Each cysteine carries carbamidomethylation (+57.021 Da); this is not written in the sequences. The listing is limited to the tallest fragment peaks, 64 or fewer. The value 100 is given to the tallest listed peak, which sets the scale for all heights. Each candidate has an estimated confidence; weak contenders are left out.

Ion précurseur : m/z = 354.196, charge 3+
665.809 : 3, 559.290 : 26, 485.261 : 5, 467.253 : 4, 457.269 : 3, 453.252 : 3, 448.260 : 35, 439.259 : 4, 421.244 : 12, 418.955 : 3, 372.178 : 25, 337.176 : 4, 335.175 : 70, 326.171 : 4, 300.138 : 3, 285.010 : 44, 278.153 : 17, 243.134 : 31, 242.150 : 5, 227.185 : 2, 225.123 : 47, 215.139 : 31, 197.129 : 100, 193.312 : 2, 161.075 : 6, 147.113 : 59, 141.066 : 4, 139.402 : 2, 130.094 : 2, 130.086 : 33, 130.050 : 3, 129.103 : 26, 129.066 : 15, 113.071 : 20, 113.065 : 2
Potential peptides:
#1 ELELQIGMK	99%
PTMs: none
Monoisotopic mass: 1059.5634 Da
Bond coverage: 7 of 8
Protein: RUN and FYVE domain-containing protein 1 (RUFY1, Q96T51)
Observed mass: 1059.566 Da
Order not shown by the fragments: E1-L2
Fragment assignments:
129.10: y1-H2O
130.09: y1-NH3
147.11: y1
215.14: a2
225.12: b2-H2O
242.15: int. LQ
243.13: b2
278.15: y2
335.18: y3
372.18: b3
448.26: y4
457.27: a4
467.25: b4-H2O
485.26: b4
559.29: y5-NH3

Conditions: Species sampled: Homo sapiens. The digestion used trypsin. Method used for fragmentation: HCD.